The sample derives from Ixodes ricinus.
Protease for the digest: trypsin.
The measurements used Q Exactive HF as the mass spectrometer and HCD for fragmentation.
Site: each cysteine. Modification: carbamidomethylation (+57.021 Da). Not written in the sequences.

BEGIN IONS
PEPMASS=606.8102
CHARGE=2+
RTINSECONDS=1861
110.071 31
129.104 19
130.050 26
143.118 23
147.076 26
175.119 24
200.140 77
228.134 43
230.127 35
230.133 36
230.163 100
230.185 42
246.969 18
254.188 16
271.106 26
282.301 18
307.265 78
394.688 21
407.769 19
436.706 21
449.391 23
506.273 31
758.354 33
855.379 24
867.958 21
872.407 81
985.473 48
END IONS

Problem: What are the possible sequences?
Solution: NLINHDVMTR
Probability: 0.99
Competing matches: -

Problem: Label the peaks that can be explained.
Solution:
- 110.071: immonium H
- 175.119: y1
- 200.140: a2
- 228.134: b2
- 436.706: y7++
- 506.273: y4
- 758.354: y6
- 855.379: y7-NH3
- 872.407: y7
- 985.473: y8

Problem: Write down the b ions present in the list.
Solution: b2.

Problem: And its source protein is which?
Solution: Glucose-6-phosphate isomerase (A0A131Y210), residues 65 to 74; it is shared, with other genes numbering 1.

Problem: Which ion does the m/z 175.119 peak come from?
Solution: The signal at m/z 175.119 is annotated y1: the last residue (R), charge 1+.

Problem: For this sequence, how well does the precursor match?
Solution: The error is -1.8 ppm, given a calculated m/z of 606.8113.